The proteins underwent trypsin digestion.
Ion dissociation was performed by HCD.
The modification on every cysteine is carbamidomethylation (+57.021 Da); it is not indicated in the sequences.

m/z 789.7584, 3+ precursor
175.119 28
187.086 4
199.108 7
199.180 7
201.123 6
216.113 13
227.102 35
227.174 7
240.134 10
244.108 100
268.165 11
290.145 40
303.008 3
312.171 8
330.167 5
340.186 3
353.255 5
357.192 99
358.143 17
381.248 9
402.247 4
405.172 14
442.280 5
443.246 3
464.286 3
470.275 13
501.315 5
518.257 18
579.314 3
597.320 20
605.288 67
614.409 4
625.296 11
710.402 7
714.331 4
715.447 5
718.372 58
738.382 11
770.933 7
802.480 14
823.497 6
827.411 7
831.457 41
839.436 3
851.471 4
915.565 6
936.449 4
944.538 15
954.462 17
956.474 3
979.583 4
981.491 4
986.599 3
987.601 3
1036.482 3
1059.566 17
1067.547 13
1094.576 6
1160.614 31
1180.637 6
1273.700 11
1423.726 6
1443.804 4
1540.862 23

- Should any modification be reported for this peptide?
  No.

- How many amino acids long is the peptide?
  21 residues.

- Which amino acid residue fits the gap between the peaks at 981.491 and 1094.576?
  Gap 113.085: leucine or isoleucine (L/I), residue mass 113.084.

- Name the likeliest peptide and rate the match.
  GWLLPEMPGLITDILLSLDDR (prob. 99%)

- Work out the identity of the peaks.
  244.108,b2
357.192,b3
605.288,y5
718.372,y6
831.457,y7
290.145,y2
227.102,internal PE
1160.614,y10
175.119,y1
1540.862,y14
597.320,internal PGLITD
518.257,y4
358.143,internal PEM
1059.566,y9
944.538,y8
405.172,y3
470.275,b4
216.113,a2
1273.700,y11
268.165,internal PGL
625.296,internal PEMPGL
381.248,internal PGLI
770.933,y14^2
199.180,internal LL-CO
827.411,b7
227.174,internal LL
199.108,internal PE-CO
1423.726,b13
1094.576,b10
201.123,internal LS
330.167,internal ITD
442.280,a4
1443.804,y13
981.491,b9
443.246,internal LITD
340.186,internal LPE

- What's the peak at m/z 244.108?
  The ion observed at m/z 244.108 is b2. It represents the first 2 residues (GW), charge 1+.

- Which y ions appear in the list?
  y1, y2, y3, y4, y5, y6, y7, y8, y9, y10, y11, y13 and y14.

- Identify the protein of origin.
  Methanethiol oxidase (SELENBP1, Q13228), residues 300 to 320.

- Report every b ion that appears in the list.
  b2, b3, b4, b7, b9, b10 and b13.